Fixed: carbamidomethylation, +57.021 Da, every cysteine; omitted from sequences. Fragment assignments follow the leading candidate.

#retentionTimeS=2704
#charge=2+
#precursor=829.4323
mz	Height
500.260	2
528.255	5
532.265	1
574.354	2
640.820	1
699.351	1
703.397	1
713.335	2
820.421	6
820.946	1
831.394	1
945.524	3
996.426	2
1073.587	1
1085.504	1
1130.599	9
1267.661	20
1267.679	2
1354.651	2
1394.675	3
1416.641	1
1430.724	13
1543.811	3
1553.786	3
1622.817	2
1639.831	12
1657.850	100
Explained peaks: 500.26 -> a4 | 528.26 -> b4 | 574.35 -> y6 | 640.82 -> b11-18(2+) | 703.40 -> y7 | 713.34 -> b6 | 820.42 -> prec-18(2+) | 945.52 -> y9 | 1073.59 -> y10 | 1130.60 -> y11 | 1267.66 -> y12 | 1394.68 -> b13-18 | 1430.72 -> y13 | 1543.81 -> y14 | 1657.85 -> prec
Proposed peptides:
  NLYHGQELETLGGVK (99%)
PTMs: none | Error: +1.8 ppm | Intensity explained: 86% | Backbone bonds with an ion: 8 of 14 | Observed mass: 1656.850 Da | Residues whose order the peaks leave open: E7-L8, T10-K15

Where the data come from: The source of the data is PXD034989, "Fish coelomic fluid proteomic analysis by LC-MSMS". Proteins were subjected to digestion with trypsin. Instrument = timsTOF Pro.